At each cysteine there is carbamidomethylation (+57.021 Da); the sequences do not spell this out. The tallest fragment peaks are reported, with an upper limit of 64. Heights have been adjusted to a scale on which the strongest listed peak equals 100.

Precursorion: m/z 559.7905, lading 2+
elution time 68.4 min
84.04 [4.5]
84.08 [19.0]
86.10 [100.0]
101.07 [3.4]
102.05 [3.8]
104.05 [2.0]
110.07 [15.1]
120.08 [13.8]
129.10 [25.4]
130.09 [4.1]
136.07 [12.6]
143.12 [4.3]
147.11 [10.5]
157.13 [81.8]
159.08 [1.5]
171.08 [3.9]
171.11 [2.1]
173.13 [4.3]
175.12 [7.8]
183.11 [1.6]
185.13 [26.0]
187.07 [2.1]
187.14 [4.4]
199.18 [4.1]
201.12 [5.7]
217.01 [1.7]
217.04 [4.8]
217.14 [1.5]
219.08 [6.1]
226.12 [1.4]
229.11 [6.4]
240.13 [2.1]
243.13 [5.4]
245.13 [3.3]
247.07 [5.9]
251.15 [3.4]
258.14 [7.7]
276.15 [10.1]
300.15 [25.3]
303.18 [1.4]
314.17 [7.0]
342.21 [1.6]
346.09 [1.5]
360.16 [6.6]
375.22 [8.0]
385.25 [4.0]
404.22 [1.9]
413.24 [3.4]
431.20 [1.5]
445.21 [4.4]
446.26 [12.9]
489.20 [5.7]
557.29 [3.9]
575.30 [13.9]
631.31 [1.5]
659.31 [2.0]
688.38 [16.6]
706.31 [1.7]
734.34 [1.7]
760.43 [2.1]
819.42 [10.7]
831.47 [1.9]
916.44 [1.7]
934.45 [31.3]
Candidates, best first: {"ALDMLEAVEK": "99%"}
Modifications: none
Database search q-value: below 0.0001
Species: Streptococcus mutans
Measured neutral mass: 1117.566 Da
Order not fixed by the main ion series: A1-L2
Peak labels: 84.04 [Imm-E-H2O], 84.08 [Imm-K-NH3], 86.10 [Imm-L/I], 102.05 [Imm-E], 104.05 [Imm-M], 129.10 [y(1)-H2O], 130.09 [y(1)-NH3], 143.12 [int. AV-CO], 147.11 [y(1)], 157.13 [a(2)], 171.11 [int. AV], 185.13 [b(2)], 201.12 [int. LD-CO], 217.14 [int. ML-CO], 219.08 [int. DM-CO], 229.11 [int. LD], 243.13 [int. LE], 245.13 [int. ML], 247.07 [int. DM], 258.14 [y(2)-H2O], 276.15 [y(2)], 300.15 [b(3)], 314.17 [int. LEA], 360.16 [int. LDM], 375.22 [y(3)], 431.20 [b(4)], 445.21 [int. MLEA], 446.26 [y(4)], 489.20 [int. DMLE], 557.29 [y(5)-H2O], 575.30 [y(5)], 688.38 [y(6)], 819.42 [y(7)], 916.44 [y(8)-H2O], 934.45 [y(8)]

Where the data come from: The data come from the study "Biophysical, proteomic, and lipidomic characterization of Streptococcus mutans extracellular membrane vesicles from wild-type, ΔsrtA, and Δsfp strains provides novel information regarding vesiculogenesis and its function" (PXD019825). The sample analysed here came from Streptococcus mutans serotype C. Experimental condition: material: cytoplasmic membrane; medium: Terleckyj defined medium; genotype: srtA deletion. Protease: trypsin. The measurements were made on Q Exactive HF.